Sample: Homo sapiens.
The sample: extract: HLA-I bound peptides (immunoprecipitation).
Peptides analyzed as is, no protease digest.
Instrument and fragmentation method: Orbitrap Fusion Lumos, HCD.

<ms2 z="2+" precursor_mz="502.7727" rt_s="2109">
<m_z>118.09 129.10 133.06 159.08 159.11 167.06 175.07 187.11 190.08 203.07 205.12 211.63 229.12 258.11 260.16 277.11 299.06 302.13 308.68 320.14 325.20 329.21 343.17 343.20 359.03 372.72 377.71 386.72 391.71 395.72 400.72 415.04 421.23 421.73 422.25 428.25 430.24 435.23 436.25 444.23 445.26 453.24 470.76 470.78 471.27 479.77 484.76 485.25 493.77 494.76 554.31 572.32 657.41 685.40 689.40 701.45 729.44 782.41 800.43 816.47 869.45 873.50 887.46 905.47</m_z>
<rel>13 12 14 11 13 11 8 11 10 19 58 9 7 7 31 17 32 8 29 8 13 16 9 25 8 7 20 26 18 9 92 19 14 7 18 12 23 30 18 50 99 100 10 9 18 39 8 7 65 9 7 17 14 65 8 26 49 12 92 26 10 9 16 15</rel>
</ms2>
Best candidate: DARKTLDSV
Chance of being right: 99%
Molecular formula: C41H73N13O16 | Error: +1.0 ppm | Bond coverage: 7 of 8 | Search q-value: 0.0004 | Protein: Prelamin-A/C (LMNA, P02545) | Residues: 87-95 | Measured neutral mass: 1003.531 Da
Fragment matches: y8^2 445.26, b7^2 400.72, b7 800.43, b6 685.40, p-H2O^2 493.77, y2 205.12, b8^2 444.23, b8-H2O^2 435.23, b6^2 343.20, int DS 203.07, b4 471.27, y8-H2O^2 436.25, b7-H2O^2 391.71, b5 572.32, b8 887.46, a6 657.41, y1 118.09, b7-H2O 782.41, y2-H2O 187.11, a2 159.08, b8-H2O 869.45, b3 343.17, y3 320.14, int DS-CO 175.07, y3-H2O 302.13, int LD 229.12, b5-H2O 554.31
Further peaks fit a co-eluting peptide: RPAPPPISGGG [z=2] - y2 133.06, y3 190.08, y4 277.11, b3 325.20, b4 422.25, b7 729.44, b8 816.47, b9 873.50